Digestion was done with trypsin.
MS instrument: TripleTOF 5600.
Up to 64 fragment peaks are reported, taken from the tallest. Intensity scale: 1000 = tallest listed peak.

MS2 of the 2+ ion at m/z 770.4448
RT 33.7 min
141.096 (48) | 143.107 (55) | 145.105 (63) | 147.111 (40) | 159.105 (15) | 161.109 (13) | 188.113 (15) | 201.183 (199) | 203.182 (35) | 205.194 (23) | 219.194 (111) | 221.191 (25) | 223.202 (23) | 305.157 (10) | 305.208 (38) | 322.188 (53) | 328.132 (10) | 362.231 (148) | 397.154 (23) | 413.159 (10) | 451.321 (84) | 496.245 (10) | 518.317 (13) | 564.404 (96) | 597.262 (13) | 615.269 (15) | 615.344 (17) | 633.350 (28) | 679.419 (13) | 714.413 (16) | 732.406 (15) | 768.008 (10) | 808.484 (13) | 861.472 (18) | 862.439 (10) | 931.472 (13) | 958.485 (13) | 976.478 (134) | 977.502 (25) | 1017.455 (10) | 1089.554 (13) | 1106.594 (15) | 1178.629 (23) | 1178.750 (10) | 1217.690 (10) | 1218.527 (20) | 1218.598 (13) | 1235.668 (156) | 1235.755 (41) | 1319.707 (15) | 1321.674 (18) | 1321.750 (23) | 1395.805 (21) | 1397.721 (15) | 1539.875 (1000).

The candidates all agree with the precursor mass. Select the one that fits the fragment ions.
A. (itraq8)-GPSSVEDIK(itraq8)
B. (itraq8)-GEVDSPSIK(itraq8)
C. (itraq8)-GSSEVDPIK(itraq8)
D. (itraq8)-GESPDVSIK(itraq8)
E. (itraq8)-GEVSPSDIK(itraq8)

A

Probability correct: 99%
Marked peaks:
451.321  y1
564.404  y2
679.419  y3
808.484  y4
362.231  b1
633.350  b4
732.406  b5
861.472  b6
976.478  b7
1089.554  b8
615.344  b4-H2O
714.413  b5-H2O
958.485  b7-H2O
518.317  a3
1539.875  precursor